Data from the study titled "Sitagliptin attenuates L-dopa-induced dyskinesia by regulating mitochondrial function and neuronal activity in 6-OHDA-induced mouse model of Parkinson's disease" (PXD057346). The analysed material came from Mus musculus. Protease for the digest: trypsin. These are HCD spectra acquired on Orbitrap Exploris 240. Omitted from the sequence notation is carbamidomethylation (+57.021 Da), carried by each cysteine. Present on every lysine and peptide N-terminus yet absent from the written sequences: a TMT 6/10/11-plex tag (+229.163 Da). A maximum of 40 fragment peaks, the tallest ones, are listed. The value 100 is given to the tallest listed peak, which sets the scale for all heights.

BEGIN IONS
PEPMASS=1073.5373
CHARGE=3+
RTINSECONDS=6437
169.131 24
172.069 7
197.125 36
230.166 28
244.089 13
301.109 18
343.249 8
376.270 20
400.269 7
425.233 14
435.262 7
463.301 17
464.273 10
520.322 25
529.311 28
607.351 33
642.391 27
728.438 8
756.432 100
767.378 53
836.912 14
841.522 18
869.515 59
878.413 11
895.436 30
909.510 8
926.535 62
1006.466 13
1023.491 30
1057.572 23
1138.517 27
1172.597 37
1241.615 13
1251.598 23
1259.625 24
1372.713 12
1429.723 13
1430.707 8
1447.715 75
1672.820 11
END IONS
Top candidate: LGELNIGMDSLGNEVPVLN(+0.98)QQCSGSK
Est. probability: 99%
Mass error: -14.4 ppm | Matched intensity: 96% | Bond coverage: 23 of 25 | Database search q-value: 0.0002 | From protein: WD repeat-containing protein 47 (Wdr47, Q8CGF6) | Location: 484-509
Peak labels: 169.131 is internal-VP-CO, 172.069 is internal-GN, 197.125 is internal-VP, 230.166 is tag ion, 244.089 is internal-NE, 301.109 is internal-GNE, 343.249 is b_1, 376.270 is y_1, 400.269 is b_2, 425.233 is internal-EVPV, 463.301 is y_2, 520.322 is y_3, 529.311 is b_3, 607.351 is y_4, 642.391 is b_4, 728.438 is a_5, 756.432 is b_5, 767.378 is y_5, 841.522 is a_6, 869.515 is b_6, 878.413 is y_6-NH3, 895.436 is y_6, 909.510 is b_7-NH3, 926.535 is b_7, 1006.466 is y_7-NH3, 1023.491 is y_7, 1057.572 is b_8, 1138.517 is y_8, 1172.597 is b_9, 1241.615 is b_10-H2O, 1251.598 is y_9, 1259.625 is b_10, 1372.713 is b_11, 1429.723 is b_12, 1447.715 is y_11, 1672.820 is b_14